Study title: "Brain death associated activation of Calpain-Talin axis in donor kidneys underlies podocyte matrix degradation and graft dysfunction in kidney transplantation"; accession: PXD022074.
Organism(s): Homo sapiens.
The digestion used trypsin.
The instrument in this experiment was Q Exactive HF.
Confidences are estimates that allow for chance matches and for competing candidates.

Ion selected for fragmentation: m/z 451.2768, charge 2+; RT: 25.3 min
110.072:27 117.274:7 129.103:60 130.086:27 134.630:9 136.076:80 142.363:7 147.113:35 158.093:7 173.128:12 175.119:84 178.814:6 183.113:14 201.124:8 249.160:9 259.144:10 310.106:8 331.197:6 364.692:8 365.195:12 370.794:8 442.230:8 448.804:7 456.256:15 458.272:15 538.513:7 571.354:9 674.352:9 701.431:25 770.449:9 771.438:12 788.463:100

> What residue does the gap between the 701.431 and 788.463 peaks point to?
The separation is 87.032, consistent with serine (S) at residue mass 87.032.

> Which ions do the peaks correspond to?
129.103 [y(1)-H2O]; 130.086 [y(1)-NH3]; 147.113 [y(1)]; 173.128 [a(2)]; 183.113 [b(2)-H2O]; 201.124 [b(2)]; 331.197 [y(3)]; 458.272 [b(4)]; 571.354 [b(5)]; 701.431 [y(6)]; 770.449 [y(7)-H2O]; 771.438 [y(7)-NH3]; 788.463 [y(7)]

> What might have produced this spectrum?
ISTRLPSK (99%)